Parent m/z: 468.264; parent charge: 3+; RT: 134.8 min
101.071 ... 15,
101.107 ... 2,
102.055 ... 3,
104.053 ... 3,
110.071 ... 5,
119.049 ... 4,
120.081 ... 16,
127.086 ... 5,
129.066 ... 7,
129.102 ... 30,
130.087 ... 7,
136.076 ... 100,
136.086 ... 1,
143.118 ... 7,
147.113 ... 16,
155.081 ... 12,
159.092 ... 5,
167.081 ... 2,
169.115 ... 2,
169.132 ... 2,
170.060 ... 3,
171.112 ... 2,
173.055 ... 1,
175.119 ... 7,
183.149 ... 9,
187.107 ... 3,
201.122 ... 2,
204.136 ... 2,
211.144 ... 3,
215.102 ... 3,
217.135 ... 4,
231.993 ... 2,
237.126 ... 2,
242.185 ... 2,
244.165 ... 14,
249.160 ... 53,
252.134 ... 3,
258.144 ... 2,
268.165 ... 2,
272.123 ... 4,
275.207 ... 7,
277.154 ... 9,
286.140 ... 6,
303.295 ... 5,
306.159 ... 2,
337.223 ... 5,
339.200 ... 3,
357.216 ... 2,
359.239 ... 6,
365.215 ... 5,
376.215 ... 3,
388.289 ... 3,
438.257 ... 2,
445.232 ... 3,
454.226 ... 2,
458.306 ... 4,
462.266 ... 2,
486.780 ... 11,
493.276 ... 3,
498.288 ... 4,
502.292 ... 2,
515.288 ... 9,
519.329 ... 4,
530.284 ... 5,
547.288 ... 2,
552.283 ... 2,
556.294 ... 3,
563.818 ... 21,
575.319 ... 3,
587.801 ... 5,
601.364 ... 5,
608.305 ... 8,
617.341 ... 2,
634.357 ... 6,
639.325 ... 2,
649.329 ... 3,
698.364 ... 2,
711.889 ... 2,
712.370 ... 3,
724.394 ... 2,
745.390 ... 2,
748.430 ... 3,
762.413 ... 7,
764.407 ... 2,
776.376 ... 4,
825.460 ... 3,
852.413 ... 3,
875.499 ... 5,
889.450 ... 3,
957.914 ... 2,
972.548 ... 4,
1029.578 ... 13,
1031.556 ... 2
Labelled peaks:
| m/z | ion |
|---|---|
| 101.071 | imm(Q) |
| 101.107 | imm(K) |
| 104.053 | imm(M) |
| 127.086 | PG-CO internal |
| 129.102 | y1-H2O |
| 130.087 | y1-NH3 |
| 136.076 | imm(Y) |
| 147.113 | y1 |
| 155.081 | PG internal |
| 183.149 | LP-CO internal |
| 211.144 | LP internal |
| 242.185 | LK internal |
| 249.160 | a2 |
| 252.134 | PGP internal |
| 268.165 | LPG internal |
| 275.207 | y2 |
| 277.154 | b2 |
| 339.200 | PLQ internal |
| 365.215 | LPGP internal |
| 376.215 | y10(3+) |
| 388.289 | y3 |
| 438.257 | y7(2+) |
| 454.226 | PLQD internal |
| 462.266 | precursor-H2O(3+) |
| 486.780 | y8(2+) |
| 493.276 | PGPLQ internal |
| 515.288 | y9(2+) |
| 519.329 | y4 |
| 563.818 | y10(2+) |
| 608.305 | PGPLQD internal |
| 617.341 | y5-NH3 |
| 634.357 | y5 |
| 745.390 | y6-NH3 |
| 762.413 | y6 |
| 875.499 | y7 |
| 972.548 | y8 |
| 1029.578 | y9 |
Likeliest peptide: YLPGPLQDMLKK
Assignment confidence: high
PTMs: none | Elemental formula: C65H107N15O17S | Share of listed intensity explained: 66% | Bond coverage: 10 of 11 | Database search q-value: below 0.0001 | Source protein: Complexin-1 (CPLX1, O14810) | Protein's organism: Homo sapiens | Precursor neutral mass: 1401.770 Da | Stretches of unproven order: Y1-L2

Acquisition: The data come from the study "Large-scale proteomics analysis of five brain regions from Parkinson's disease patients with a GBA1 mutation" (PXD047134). The sample is from Homo sapiens. Sample details: material: brain tissue; clinical group: idiopathic Parkinson's disease. Digest: trypsin. The instrument in this experiment was Q Exactive HF; ions were fragmented by HCD.